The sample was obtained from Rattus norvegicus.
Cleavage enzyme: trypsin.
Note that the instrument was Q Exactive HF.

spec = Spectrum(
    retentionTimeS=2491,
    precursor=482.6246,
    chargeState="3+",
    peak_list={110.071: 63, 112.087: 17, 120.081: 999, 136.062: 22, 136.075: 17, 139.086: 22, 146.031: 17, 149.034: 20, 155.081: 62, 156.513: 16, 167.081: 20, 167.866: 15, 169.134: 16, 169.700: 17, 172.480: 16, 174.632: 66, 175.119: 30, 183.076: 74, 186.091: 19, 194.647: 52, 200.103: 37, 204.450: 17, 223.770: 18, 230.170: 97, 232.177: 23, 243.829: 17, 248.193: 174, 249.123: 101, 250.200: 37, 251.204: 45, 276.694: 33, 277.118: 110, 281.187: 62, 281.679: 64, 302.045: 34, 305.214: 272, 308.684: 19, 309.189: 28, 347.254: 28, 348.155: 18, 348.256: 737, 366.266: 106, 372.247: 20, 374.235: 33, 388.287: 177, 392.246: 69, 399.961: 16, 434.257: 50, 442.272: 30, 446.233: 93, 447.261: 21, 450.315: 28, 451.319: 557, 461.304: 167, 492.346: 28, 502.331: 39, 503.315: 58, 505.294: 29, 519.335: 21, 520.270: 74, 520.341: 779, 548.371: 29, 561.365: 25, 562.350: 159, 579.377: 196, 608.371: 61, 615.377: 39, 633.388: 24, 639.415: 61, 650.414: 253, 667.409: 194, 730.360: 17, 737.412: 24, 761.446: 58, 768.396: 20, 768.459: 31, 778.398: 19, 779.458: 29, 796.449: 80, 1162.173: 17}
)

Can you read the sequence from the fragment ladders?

The neutral mass of the precursor (m/z 482.6246, 3+) is 1444.852 Da.

y ions: C-terminus first, starting mass water plus a proton (19.018):
y1 451.319: +432.301 = K(+304.21)
y2 579.377: +128.058 = Q
y3 650.414: +71.037 = A
y4 779.458: +129.044 = E
Mass difference, last y ion to MH+: 666.40 = residues not identified by this step

b series read N-terminus first; origin at a proton (1.007):
b2 520.341: +519.334 = maybe K(+304.21) + S; order not shown
b3 667.409: +147.068 = F
b4 796.449: +129.040 = E
Interval from the last b ion to the full peptide (MH+ less H2O): 631.40 = residues not identified by this step

Reading, N- to C-terminus: [519.334]FEAQK(tmtpro) (unresolved stretches are given as masses).

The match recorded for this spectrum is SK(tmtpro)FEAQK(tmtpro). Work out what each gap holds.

SK(tmtpro) weighs 519.334, for the gap of 519.334.
Whole peptide: calculated 1444.854 Da, measured 1444.852.

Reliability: 99%
Labelled peaks:
imm F	120.081
int AQ	200.103
int FE-CO	249.123
int FE	277.118
y2-NH3²⁺	281.679
whole tag	305.214
int FEA	348.155
y1	451.319
a2	492.346
b2-H2O	502.331
b2-NH3	503.315
b2	520.341
y2-H2O	561.365
y2-NH3	562.350
y2	579.377
y3-NH3	633.388
a3	639.415
y3	650.414
b3	667.409
y4-H2O	761.446
a4	768.459
y4	779.458
b4	796.449